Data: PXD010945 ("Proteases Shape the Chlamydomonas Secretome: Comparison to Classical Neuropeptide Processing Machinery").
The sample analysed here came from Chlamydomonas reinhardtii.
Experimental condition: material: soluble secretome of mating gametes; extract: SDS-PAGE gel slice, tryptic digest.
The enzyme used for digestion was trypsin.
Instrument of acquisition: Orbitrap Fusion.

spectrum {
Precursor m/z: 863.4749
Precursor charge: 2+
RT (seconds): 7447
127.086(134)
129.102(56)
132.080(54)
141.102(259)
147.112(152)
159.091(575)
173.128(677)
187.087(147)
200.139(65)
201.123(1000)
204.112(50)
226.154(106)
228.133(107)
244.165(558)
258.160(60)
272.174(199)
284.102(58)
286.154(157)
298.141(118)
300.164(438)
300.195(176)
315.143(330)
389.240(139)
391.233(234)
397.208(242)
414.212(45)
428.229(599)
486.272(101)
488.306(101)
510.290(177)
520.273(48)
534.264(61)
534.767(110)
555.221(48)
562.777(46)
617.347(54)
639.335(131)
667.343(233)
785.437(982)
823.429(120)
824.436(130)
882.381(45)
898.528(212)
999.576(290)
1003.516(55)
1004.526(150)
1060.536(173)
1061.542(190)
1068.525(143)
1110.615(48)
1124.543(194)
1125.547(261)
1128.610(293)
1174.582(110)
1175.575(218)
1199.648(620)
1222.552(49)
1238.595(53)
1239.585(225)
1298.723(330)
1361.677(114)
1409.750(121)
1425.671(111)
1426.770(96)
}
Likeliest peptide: IWQVAETLPAEVLEK
Reliability: 0.99
Alternatives: none
PTMs: none; Molecular formula: C80H128N18O24; Intensity explained: 42%; Bonds covered: 11 of 14; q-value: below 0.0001; Source protein: NAD(P)H dehydrogenase (quinone) (CHLRE_10g456050v5, Q19VH4); Taxon: Chlamydomonas reinhardtii; Observed mass: 1724.935 Da; Order taken from the database: I1-W2, P9-A10, L13-E14
Peak identities: {"147.112": "y1", "389.240": "y3", "488.306": "y4", "617.347": "y5", "785.437": "y7", "898.528": "y8", "999.576": "y9", "1128.610": "y10", "1199.648": "y11", "1298.723": "y12", "1426.770": "y13", "428.229": "b3", "129.102": "y1-H2O", "1110.615": "y10-H2O", "1409.750": "y13-NH3", "272.174": "a2", "298.141": "internal-PAE", "397.208": "internal-PAEV", "414.212": "internal-WQV", "510.290": "internal-PAEVL", "639.335": "internal-PAEVLE", "159.091": "imm W"}